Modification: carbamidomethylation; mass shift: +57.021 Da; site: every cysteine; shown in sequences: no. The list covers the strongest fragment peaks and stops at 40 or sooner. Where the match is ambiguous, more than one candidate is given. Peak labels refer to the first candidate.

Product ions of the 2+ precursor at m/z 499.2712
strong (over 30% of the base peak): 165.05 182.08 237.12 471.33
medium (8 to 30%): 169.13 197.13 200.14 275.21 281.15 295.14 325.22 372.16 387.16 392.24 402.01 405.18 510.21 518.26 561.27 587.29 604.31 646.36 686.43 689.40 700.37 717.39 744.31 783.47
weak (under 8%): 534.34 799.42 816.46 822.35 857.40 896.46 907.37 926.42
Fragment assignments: 182.08 -> y1; 200.14 -> b2; 281.15 -> y2; 387.16 -> int(EQF-H2O); 405.18 -> int(EQF); 518.26 -> int(EQFL); 604.31 -> b5; 689.40 -> a6; 700.37 -> b6-NH3; 717.39 -> b6; 816.46 -> b7
Possible peptides:
1. AKEQFLVY (confidence 95%)
Mass error: -0.2 ppm
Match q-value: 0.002
Precursor neutral mass: 996.528 Da
Cleavage: one end was not made by the enzyme

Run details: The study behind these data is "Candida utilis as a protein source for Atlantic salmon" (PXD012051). Sampled organism(s): Salmo salar. Sample conditions: material: blood plasma. enzyme=trypsin. Measured on Q Exactive.